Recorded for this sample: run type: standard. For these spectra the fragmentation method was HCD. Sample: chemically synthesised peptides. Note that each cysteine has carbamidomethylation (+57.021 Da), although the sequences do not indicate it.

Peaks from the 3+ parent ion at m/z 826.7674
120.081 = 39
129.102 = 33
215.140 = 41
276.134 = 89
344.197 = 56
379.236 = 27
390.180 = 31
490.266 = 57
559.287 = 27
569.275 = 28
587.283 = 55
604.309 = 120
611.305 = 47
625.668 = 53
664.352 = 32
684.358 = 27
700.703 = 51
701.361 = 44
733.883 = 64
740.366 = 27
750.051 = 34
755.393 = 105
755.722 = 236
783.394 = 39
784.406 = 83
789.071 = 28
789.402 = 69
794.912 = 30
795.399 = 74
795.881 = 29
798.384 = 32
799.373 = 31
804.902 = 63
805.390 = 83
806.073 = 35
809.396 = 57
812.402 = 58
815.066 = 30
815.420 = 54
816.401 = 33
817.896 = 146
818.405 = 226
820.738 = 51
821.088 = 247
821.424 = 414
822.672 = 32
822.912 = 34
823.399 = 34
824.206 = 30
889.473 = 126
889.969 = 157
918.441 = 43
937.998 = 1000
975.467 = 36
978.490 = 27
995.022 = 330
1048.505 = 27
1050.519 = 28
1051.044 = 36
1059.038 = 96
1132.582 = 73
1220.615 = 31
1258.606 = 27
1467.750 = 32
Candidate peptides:
1. ITFQNPPITPRAAPLHSFDEAR | 0.90
Elemental formula: C112H172N32O32
Monoisotopic mass: 2477.2815 Da
Error: -0.5 ppm
Intensity explained: 59%
Order not fixed by the main ion series: P7-I8, P10-R22
Ion assignments:
- immonium F, 120.081
- b2, 215.140
- internal-FQ, 276.134
- b3-H2O, 344.197
- internal-FQN, 390.180
- b4, 490.266
- b5-NH3, 587.283
- b5, 604.309
- b6, 701.361
- y13^2, 733.883
- y20^3, 755.393
- y20^3 iso1, 755.722
- y14^2, 784.406
- y21^3, 789.071
- y21^3 iso1, 789.402
- precursor-NH3^3, 821.088
- precursor-NH3^3 iso1, 821.424
- y16^2, 889.473
- y16^2 iso1, 889.969
- y17^2, 937.998
- y19^2, 1059.038
- y20^2, 1132.582